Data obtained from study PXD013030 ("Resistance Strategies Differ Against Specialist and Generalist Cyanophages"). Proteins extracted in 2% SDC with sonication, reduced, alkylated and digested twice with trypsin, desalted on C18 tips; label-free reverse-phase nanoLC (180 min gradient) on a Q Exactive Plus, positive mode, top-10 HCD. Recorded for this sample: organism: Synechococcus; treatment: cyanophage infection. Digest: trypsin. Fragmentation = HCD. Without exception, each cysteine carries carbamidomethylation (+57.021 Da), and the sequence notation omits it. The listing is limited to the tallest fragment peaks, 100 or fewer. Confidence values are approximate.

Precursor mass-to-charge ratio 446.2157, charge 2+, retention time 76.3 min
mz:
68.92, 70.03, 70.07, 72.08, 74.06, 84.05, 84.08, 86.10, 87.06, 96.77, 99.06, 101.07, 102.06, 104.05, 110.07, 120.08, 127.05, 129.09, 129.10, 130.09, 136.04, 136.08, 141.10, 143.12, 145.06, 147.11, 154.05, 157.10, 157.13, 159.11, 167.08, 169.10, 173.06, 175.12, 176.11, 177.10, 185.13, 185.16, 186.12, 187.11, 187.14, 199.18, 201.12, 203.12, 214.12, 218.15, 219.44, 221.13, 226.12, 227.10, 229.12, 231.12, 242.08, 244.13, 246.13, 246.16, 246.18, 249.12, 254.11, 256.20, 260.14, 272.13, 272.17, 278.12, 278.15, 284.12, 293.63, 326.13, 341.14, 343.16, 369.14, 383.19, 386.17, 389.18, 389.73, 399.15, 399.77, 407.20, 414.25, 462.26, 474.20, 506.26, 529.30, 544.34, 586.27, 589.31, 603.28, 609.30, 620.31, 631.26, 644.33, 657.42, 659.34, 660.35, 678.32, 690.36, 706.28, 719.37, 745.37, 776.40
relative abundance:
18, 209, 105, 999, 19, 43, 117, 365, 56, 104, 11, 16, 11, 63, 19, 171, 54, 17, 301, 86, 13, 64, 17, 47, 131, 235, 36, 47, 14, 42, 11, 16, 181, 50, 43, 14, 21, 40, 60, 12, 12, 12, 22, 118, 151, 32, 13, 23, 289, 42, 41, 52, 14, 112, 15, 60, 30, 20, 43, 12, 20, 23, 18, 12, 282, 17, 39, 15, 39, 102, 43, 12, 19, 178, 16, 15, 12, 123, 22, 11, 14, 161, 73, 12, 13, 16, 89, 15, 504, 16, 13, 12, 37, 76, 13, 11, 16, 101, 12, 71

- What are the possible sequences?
  1. N[Deamidated]GVNVEMK | 99%

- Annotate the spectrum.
  - y1, 147.11
- y2, 278.15
- y3, 407.20
- y4, 506.26
- y5, 620.31
- y6, 719.37
- y7, 776.40
- b2, 173.06
- b3, 272.13
- b4, 386.17
- y1-H2O, 129.10
- y1-NH3, 130.09
- y2-H2O, 260.14
- y3-H2O, 389.18
- y5-NH3, 603.28
- b3-H2O, 254.11
- b4-NH3, 369.14
- a2, 145.06
- a3, 244.13
- int(GV), 157.10
- int(VN-CO), 186.12
- int(VE-CO), 201.12
- int(VN), 214.12
- int(VE), 229.12
- int(NVE), 343.16
- int(NVEM), 474.20
- imm(V), 72.08
- imm(E-H2O), 84.05
- imm(K-NH3), 84.08
- imm(N), 87.06
- imm(E), 102.06
- imm(M), 104.05

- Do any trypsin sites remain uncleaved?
  None present.

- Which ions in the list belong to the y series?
  y1, y2, y3, y4, y5, y6 and y7.